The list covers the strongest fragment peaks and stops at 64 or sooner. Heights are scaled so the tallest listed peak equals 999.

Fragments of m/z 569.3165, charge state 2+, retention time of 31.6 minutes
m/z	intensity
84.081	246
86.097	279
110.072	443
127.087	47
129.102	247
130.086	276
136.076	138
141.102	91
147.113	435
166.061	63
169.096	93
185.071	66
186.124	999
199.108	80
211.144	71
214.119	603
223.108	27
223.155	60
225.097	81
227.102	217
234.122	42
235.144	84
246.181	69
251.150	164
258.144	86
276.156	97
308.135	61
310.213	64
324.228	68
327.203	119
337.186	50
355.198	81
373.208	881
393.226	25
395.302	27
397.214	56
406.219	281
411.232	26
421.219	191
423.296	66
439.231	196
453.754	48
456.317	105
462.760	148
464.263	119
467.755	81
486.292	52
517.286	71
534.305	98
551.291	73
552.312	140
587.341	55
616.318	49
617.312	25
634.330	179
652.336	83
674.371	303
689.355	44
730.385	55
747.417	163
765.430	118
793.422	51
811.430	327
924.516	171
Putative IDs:
1) NVIHSTIPEK (99%)
Modified residues: none
Calculated mass: 1136.6190 Da
Share of listed intensity explained: 80%
Backbone bonds with an ion: 8 of 9
Source protein: Uncharacterized protein, isoform C (CG17467, Q59DP3)
Location: 53-62
Fragment assignments: 84.081 (Imm-K-NH3), 86.097 (Imm-L/I), 110.072 (Imm-H), 129.102 (y1-H2O), 130.086 (y1-NH3), 147.113 (y1), 186.124 (a2), 199.108 (int. PE-CO), 211.144 (int. IP), 214.119 (b2), 223.155 (int. IH-CO), 225.097 (int. HS), 227.102 (int. PE), 251.150 (int. IH), 258.144 (y2-H2O), 276.156 (y2), 327.203 (b3), 355.198 (y3-H2O), 373.208 (y3), 397.214 (y7-H2O^2), 406.219 (y7^2), 439.231 (int. IHST), 453.754 (y8-H2O^2), 462.760 (y8^2), 464.263 (b4), 486.292 (y4), 551.291 (b5), 587.341 (y5), 634.330 (b6-H2O), 652.336 (b6), 674.371 (y6), 747.417 (b7-H2O), 765.430 (b7), 793.422 (y7-H2O), 811.430 (y7), 924.516 (y8)

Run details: The sample was prepared from Drosophila melanogaster. Experimental condition: material: flight muscle. Proteins were subjected to digestion with trypsin. MS2 spectra: HCD, acquired on Q Exactive HF.